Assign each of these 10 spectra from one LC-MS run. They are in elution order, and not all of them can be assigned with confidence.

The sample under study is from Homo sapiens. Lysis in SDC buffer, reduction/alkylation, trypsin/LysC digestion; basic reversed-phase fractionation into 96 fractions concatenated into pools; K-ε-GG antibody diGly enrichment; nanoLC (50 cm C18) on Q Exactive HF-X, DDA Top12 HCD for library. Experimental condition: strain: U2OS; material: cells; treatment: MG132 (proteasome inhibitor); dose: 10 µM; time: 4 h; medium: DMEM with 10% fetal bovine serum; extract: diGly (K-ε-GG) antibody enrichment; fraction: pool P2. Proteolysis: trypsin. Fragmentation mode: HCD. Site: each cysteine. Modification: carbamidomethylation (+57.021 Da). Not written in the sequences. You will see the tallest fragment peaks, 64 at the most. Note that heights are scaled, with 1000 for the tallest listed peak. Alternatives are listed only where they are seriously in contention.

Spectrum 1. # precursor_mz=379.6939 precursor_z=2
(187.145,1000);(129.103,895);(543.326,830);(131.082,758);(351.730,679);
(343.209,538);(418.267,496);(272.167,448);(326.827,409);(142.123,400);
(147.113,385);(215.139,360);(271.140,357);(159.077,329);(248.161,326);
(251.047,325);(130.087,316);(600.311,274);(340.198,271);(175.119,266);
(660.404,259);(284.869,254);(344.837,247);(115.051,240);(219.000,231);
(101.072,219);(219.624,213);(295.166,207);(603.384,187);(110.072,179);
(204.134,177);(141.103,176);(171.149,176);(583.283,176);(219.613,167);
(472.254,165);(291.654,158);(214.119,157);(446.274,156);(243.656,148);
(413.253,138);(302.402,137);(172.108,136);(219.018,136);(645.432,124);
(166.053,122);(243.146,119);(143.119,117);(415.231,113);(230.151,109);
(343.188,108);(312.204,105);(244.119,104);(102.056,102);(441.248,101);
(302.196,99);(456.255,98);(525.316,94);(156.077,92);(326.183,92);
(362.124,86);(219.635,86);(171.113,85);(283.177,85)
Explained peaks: 101.072 Q immonium | 102.056 E immonium | 131.082 a2 | 159.077 b2 | 175.119 y1 | 291.654 y5-H2O^2 | 326.183 y3-NH3 | 343.209 y3 | 472.254 y4 | 583.283 y5-NH3 | 600.311 y5
Proposed peptide: SAQEPAR [low]

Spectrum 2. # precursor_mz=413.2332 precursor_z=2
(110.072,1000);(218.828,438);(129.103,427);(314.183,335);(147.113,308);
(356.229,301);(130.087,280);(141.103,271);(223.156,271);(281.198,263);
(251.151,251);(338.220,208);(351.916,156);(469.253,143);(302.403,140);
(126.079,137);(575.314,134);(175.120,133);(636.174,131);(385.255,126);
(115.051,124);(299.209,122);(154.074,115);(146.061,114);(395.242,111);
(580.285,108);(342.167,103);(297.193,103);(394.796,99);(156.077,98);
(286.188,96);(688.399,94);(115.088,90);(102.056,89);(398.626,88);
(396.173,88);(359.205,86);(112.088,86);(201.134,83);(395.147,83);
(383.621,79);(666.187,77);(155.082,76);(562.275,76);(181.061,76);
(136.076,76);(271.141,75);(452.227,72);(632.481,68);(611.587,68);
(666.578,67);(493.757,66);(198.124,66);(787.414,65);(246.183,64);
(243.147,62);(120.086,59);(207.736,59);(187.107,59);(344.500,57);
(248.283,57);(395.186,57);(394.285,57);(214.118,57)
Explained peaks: 110.072 H immonium | 129.103 y1-H2O | 130.087 y1-NH3 | 147.113 y1 | 223.156 a2 | 246.183 y2 | 251.151 b2 | 356.229 y3-H2O | 452.227 b4 | 562.275 b5-H2O | 575.314 y5 | 580.285 b5 | 688.399 y6
Proposed peptide: HLNSQVK [moderate]

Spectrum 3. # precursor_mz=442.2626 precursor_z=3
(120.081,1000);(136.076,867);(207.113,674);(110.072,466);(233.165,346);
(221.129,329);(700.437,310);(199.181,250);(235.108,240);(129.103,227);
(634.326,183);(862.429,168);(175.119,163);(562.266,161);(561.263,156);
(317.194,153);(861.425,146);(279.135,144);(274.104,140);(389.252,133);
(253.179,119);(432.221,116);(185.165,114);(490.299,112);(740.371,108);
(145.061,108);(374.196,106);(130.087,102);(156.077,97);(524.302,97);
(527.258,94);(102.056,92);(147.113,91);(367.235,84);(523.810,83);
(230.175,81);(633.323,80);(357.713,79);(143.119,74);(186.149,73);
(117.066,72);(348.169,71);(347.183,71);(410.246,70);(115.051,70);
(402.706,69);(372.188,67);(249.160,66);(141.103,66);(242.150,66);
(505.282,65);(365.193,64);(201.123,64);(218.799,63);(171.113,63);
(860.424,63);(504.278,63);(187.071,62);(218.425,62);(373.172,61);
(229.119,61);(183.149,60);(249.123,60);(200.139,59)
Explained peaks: 110.072 H immonium | 120.081 F immonium | 129.103 y1-H2O | 130.087 y1-NH3 | 147.113 y1 | 233.165 a2 | 365.193 QVH internal | 372.188 b3-NH3 | 389.252 y2 | 410.246 y6-H2O^2 | 490.299 y3 | 523.810 y8-H2O^2 | 524.302 y8-NH3^2 | 700.437 y5
Proposed peptide: FIQVHPITK[GG]K [low]

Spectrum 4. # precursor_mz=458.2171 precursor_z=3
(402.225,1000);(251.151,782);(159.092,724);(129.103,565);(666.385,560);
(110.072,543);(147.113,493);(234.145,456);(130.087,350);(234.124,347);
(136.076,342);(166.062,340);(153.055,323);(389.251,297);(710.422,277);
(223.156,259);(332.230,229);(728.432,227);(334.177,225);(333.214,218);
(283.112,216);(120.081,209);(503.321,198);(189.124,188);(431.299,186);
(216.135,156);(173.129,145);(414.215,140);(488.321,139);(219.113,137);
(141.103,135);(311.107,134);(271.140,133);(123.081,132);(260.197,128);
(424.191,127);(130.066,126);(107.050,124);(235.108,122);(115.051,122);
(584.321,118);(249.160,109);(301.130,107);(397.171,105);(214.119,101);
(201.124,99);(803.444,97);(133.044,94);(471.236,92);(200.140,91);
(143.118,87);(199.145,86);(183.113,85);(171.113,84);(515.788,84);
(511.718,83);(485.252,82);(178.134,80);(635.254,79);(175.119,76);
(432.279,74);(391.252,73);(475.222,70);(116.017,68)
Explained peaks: 129.103 y1-H2O | 130.087 y1-NH3 | 133.044 C(cam) immonium | 136.076 Y immonium | 147.113 y1 | 159.092 W immonium | 283.112 a2 | 311.107 b2 | 389.251 y2 | 424.191 b3 | 475.222 b4-CH4SO | 488.321 y3 | 635.254 b5-CH4SO
Proposed peptide: M[Oxidation]YIDCWVK[GG]K [low]

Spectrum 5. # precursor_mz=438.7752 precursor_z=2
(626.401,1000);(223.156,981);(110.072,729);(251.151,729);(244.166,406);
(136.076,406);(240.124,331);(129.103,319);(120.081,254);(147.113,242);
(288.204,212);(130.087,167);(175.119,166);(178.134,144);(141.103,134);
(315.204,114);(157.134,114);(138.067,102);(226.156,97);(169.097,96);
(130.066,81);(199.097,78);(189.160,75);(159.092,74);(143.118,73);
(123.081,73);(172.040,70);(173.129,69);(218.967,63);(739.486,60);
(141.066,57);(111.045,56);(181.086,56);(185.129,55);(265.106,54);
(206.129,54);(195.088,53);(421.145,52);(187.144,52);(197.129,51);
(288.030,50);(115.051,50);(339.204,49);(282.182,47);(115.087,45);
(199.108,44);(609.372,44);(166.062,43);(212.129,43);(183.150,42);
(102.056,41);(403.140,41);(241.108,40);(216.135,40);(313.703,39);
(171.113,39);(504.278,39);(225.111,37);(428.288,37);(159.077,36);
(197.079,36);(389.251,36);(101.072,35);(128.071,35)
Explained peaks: none
Proposed peptide: none found

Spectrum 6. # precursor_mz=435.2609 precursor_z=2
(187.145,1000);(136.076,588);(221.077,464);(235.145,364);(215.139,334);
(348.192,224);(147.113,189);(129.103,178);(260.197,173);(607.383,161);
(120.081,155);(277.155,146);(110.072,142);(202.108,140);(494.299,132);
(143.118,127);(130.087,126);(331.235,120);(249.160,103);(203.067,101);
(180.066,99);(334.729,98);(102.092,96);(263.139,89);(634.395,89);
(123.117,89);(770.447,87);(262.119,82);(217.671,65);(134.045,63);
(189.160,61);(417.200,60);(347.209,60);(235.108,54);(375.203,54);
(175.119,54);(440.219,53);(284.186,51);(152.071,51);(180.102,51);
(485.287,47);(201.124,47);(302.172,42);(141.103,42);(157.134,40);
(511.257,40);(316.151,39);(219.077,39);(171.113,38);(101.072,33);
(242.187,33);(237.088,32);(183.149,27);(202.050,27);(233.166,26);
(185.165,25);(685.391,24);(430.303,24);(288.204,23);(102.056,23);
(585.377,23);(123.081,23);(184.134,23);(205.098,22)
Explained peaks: 129.103 y1-H2O | 130.087 y1-NH3 | 136.076 Y immonium | 147.113 y1 | 235.145 a2 | 242.187 y2-H2O | 260.197 y2 | 263.139 b2 | 331.235 y3 | 348.192 IYA internal | 440.219 YIY internal | 494.299 y4 | 511.257 YIYA internal | 607.383 y5 | 770.447 y6
Proposed peptide: VYIYALK [high]
PTMs: none | Elemental formula: C44H68N8O10 | Explained intensity: 36% | Cleavages seen: 6 of 6

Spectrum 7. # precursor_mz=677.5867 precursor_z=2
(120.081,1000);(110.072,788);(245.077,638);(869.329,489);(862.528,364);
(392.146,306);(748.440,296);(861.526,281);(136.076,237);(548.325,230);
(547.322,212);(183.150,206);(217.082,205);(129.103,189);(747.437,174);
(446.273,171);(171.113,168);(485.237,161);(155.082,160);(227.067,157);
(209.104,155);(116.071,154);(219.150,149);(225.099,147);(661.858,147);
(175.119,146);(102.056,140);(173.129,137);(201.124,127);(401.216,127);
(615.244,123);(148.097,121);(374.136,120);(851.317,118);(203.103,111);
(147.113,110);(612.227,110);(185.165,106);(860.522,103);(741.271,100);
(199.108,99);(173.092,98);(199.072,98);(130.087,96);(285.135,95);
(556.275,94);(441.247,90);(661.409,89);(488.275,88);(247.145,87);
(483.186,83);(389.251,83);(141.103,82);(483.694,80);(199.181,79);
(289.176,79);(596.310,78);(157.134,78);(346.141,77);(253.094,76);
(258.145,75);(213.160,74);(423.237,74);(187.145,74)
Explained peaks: none
Proposed peptide: no reliable match

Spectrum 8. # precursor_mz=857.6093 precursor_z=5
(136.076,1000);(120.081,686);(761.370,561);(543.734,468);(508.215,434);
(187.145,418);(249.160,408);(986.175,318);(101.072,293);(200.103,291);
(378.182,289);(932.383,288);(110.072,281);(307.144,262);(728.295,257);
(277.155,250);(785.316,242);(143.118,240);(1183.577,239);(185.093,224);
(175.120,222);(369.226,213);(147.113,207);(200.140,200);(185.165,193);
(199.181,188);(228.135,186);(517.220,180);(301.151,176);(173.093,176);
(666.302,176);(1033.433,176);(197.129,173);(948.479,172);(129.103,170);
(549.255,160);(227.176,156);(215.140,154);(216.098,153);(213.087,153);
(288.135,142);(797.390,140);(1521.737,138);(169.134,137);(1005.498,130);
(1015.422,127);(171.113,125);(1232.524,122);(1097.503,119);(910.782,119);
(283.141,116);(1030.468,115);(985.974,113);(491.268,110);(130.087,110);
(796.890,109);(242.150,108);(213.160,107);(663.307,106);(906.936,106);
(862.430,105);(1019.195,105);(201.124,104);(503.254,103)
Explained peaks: none
Proposed peptide: no peptide assigned

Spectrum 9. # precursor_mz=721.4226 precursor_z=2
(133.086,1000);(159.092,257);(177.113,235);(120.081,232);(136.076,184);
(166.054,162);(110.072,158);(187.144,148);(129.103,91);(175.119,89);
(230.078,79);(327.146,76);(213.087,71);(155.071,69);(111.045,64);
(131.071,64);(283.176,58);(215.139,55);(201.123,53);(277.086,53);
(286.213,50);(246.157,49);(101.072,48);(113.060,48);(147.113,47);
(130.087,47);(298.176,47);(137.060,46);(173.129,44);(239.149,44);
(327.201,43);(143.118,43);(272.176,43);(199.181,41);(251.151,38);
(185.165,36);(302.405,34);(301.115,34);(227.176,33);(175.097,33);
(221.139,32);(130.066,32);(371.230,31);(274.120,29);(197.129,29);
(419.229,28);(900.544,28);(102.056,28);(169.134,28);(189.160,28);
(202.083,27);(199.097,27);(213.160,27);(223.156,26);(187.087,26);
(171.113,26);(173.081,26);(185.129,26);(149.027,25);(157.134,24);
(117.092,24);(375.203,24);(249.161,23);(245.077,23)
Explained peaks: none
Proposed peptide: no peptide assigned

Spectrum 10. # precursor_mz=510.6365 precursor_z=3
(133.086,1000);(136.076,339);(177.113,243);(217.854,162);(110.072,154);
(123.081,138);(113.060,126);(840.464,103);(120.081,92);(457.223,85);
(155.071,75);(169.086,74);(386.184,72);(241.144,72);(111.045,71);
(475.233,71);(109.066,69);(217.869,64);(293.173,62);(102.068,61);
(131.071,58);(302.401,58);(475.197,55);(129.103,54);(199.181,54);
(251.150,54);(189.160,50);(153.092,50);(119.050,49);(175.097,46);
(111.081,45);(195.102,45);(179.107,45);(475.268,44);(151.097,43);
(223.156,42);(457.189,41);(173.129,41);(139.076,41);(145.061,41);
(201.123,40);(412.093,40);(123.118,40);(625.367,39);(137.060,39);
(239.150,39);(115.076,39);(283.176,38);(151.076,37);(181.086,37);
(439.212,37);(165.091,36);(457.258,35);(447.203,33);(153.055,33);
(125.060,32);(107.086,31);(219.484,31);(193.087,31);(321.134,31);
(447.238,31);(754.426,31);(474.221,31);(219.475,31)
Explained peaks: none
Proposed peptide: unknown